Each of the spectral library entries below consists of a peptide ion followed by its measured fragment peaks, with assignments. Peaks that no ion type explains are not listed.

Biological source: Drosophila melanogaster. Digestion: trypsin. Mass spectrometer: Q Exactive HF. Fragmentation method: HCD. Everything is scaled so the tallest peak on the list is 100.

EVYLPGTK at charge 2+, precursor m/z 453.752
70.066 <10> immonium P
72.082 <17> immonium V
74.061 <3> immonium T
84.045 <4> immonium E-H2O
84.082 <5> immonium K-NH3
86.097 <46> immonium L/I
102.056 <9> a1+
129.103 <9> y1-H2O+
130.087 <4> y1-NH3+
136.076 <54> immonium Y
147.113 <8> y1+
155.082 <2> PG internal
183.150 <2> LP-CO internal
201.124 <36> a2+
211.108 <4> b2-H2O+
211.146 <2> LP internal
229.119 <6> b2+
230.150 <3> y2-H2O+
248.162 <5> y2+
249.161 <14> y5-H2O++
256.129 <8> PGT internal
277.156 <3> YL internal
305.183 <8> y3+
374.173 <7> b3-H2O+
384.224 <10> y4-H2O+
402.236 <100> y4+
497.310 <3> y5-H2O+
515.322 <11> y5+
678.386 <16> y6+
Confidence: 0.99

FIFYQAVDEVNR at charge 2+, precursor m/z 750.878
120.081 <77> immonium F
136.076 <64> immonium Y
175.119 <28> y1+
233.166 <98> a2+
261.159 <76> b2+
283.144 <32> FY-CO internal
292.129 <19> YQ internal
311.139 <18> FY internal
388.231 <13> y3+
408.228 <17> b3+
439.197 <17> FYQ internal
517.275 <34> y4+
632.301 <38> y5+
731.371 <53> y6+
802.406 <90> y7+
913.443 <43> y8-NH3+
930.466 <63> y8+
1093.529 <100> y9+
1240.596 <100> y10+
Confidence: 0.99

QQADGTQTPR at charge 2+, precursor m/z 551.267
84.045 <20> immonium Q-NH3
101.072 <20> a1+
175.119 <26> y1+
239.115 <21> b2-H2O+
240.099 <58> b2-NH3+
272.173 <22> y2+
478.233 <19> y9-H2O++
542.265 <66> p-H2O++
659.346 <83> y6+
774.380 <50> y7+
845.413 <100> y8+
Confidence: 0.99

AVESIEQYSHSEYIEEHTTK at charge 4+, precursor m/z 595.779
171.113 <100> b2+
349.210 <28> y3+
486.273 <34> y4+
615.311 <46> y5+
726.340 <23> y6-H2O+
730.838 <34> y12++
744.352 <95> y6+
812.368 <52> y13++
857.433 <44> y7+
867.891 <22> y14-NH3++
868.400 <29> y14-NH3++ isotope
876.398 <16> y14++
876.905 <26> y14++ isotope
931.911 <69> y15-H2O++
940.915 <70> y15++
1020.508 <46> y8+
1149.545 <30> y9+
1236.574 <49> y10+
1373.645 <22> y11+
Confidence: 0.99

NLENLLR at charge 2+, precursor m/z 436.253
84.045 <6> immonium E-H2O
86.097 <61> immonium L/I
87.056 <9> a1+
102.055 <8> immonium E
175.119 <26> y1+
200.140 <100> a2+
215.140 <4> LE-CO internal
228.135 <20> b2+
243.134 <7> LE internal
271.176 <4> y2-NH3+
288.204 <8> y2+
339.168 <4> b3-H2O+
357.178 <8> b3+
401.287 <11> y3+
498.301 <4> y4-NH3+
515.331 <51> y4+
626.364 <12> y5-H2O+
627.351 <4> y5-NH3+
644.374 <82> y5+
Confidence: 0.99